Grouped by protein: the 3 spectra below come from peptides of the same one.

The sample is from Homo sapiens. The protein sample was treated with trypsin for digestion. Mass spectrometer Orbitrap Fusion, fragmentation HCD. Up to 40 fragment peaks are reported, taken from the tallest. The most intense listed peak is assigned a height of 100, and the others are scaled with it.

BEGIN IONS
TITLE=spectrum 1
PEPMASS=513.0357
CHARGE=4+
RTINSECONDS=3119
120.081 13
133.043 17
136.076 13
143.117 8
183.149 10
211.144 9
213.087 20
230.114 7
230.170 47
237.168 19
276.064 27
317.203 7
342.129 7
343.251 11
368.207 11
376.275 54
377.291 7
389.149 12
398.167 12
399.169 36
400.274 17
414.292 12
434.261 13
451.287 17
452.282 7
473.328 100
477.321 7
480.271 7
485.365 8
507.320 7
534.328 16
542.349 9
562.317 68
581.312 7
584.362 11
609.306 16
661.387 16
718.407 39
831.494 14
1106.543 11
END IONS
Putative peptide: [TMT6plex]-FGQVGLC[Carbamidomethyl]DLTQQPK[TMT6plex]
Probability: 99%
Other contenders: none close
Labelled peaks: 120.08 -> imm. F, 133.04 -> imm. C(cam), 230.11 -> internal TQ, 230.17 -> whole tag, 237.17 -> y2++, 276.06 -> internal C[Carbamidomethyl]D, 376.28 -> y1, 389.15 -> internal LC[Carbamidomethyl]D, 434.26 -> b2, 473.33 -> y2, 534.33 -> a3, 562.32 -> b3, 584.36 -> y3-NH3, 661.39 -> b4, 718.41 -> b5, 831.49 -> b6, 1106.54 -> b8

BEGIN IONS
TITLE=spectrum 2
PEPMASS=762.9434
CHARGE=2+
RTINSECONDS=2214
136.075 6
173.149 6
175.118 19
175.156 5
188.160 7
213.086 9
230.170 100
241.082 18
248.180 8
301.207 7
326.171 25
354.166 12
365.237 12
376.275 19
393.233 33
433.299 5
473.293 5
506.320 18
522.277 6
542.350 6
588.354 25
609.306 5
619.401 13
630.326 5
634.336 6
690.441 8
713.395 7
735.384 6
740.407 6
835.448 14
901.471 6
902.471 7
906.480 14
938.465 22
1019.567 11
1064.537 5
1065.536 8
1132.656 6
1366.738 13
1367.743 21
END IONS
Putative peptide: [TMT6plex]-YILAGGNSSGK[TMT6plex]
Probability: 99%
Other contenders: none close
Labelled peaks: 136.08 -> imm. Y, 230.17 -> whole tag, 365.24 -> a1, 376.28 -> y1, 393.23 -> b1, 433.30 -> y2, 506.32 -> b2, 619.40 -> b3, 690.44 -> b4, 835.45 -> y7, 906.48 -> y8, 1019.57 -> y9, 1132.66 -> y10

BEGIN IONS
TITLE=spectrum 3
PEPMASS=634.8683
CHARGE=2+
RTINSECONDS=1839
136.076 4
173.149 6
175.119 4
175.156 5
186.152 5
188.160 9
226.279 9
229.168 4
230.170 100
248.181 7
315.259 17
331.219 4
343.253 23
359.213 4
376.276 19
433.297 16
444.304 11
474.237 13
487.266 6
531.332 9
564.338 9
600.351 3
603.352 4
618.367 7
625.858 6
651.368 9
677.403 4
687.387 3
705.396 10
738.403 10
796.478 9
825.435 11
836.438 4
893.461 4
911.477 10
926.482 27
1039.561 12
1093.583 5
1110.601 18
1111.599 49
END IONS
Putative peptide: [TMT6plex]-LTSSSMGK[TMT6plex]
Probability: 99%
Other contenders: none close
Labelled peaks: 230.17 -> whole tag, 315.26 -> a1, 343.25 -> b1, 376.28 -> y1, 433.30 -> y2, 444.30 -> b2, 531.33 -> b3, 564.34 -> y3, 600.35 -> b4-H2O, 618.37 -> b4, 625.86 -> prec-H2O++, 651.37 -> y4, 677.40 -> a5, 687.39 -> b5-H2O, 705.40 -> b5, 738.40 -> y5, 825.44 -> y6, 836.44 -> b6, 893.46 -> b7, 926.48 -> y7

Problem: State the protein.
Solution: WD repeat-containing protein 76 (WDR76, Q9H967).

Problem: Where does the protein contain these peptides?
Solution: FGQVGLCDLTQQPK (336-349), LTSSSMGK (443-450), YILAGGNSSGK (606-616).

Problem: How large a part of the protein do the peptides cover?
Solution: covered=33; length=626 residues; coverage=5%